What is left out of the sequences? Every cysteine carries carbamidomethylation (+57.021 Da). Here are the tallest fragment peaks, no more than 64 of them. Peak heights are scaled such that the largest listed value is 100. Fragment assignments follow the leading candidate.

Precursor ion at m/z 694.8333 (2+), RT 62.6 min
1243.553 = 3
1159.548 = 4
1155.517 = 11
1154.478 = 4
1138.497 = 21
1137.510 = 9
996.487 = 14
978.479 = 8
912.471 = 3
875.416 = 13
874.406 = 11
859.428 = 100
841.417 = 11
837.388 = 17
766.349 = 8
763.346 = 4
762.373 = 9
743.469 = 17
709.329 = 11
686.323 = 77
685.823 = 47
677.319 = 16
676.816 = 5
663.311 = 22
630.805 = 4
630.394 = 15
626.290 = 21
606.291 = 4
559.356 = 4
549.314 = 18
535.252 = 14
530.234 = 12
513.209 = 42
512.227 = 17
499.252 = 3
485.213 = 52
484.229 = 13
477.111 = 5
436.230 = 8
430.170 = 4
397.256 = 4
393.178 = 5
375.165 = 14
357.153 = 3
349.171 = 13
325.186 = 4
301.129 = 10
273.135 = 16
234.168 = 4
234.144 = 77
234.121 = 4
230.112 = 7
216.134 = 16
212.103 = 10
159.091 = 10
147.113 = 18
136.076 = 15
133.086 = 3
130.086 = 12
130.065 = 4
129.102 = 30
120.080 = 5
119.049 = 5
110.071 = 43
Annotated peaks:
147.113	y(1) +K
234.144	y(2) +S
349.171	y(3) +D
535.252	y(4) +W
606.291	y(5) +A
663.311	y(6) +G
762.373	y(7) +V
859.428	y(8) +P
996.487	y(9) +H
1159.548	y(10) +Y
630.805	y(11)(2+) +T
230.112	b(2) +QT
393.178	b(3) +Y
530.234	b(4) +H
1155.517	b(10)
129.102	y(1)-18
130.086	y(1)-17
216.134	y(2)-18
841.417	y(8)-18
978.479	y(9)-18
212.103	b(2)-18
375.165	b(3)-18
512.227	b(4)-18
513.209	b(4)-17
709.329	b(6)-17
766.349	b(7)-17
837.388	b(8)-17
1137.510	b(10)-18
1138.497	b(10)-17
685.823	parent-18(2+)
686.323	parent-17(2+)
273.135	internal YH-28
301.129	internal YH
325.186	internal PVGA
430.170	internal GAWD
626.290	internal PVGAWD
110.071	imm H
136.076	imm Y
159.091	imm W
Candidate peptides:
1) QTYHPVGAWDSK (high)
Mods: none
Elemental formula: C63H89N17O19
Precursor error: -0.0 ppm
Explained intensity: 78%
Protein: Lysozyme g-like protein 2 (LYG2, Q86SG7)
Organism: Homo sapiens
Measured neutral mass: 1387.652 Da
Order not fixed by the main ion series: none

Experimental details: Sample source (organism): Homo sapiens. Protein digestion was performed with trypsin. Fragmentation was done with HCD.